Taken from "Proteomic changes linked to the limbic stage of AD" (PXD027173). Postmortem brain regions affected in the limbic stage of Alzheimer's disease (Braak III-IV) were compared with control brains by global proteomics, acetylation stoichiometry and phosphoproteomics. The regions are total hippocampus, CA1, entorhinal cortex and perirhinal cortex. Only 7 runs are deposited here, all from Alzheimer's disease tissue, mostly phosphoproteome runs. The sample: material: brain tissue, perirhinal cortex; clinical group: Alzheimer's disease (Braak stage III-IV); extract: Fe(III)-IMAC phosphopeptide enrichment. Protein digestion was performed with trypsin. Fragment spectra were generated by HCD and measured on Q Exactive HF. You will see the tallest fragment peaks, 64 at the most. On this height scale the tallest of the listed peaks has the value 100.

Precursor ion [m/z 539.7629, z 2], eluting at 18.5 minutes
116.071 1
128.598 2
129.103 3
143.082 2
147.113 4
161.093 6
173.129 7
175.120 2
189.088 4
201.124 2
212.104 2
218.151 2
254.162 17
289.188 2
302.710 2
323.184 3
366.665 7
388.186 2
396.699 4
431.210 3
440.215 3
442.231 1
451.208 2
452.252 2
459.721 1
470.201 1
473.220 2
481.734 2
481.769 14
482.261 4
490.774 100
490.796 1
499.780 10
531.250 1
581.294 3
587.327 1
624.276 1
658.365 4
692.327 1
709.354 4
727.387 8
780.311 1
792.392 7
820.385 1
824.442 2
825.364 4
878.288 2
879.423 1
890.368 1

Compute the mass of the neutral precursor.
1077.511 Da, where the mass equals 2 times (m/z − 1.00728).

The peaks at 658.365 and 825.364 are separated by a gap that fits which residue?
The gap amounts to 166.999; the matching residue is serine (S) with phosphorylation at residue mass 166.998.

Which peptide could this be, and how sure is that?
RPS[+79.9663]AGGGLQR
Match probability: 0.99
Other possibilities: none

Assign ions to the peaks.
| m/z | ion |
|---|---|
| 490.77 | precursor-H3PO4++ |
| 254.16 | b2 |
| 727.39 | y8-H3PO4 |
| 825.36 | y8 |
| 658.37 | y7 |
| 323.18 | b3-H3PO4 |
| 175.12 | y1 |
| 824.44 | y9-H3PO4 |
| 587.33 | y6 |
| 531.25 | precursor-NH3++ |

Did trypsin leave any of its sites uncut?
It has none.

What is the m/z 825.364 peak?
For m/z 825.364, the assignment is y8: the last 8 residues (SAGGGLQR), charge 1+.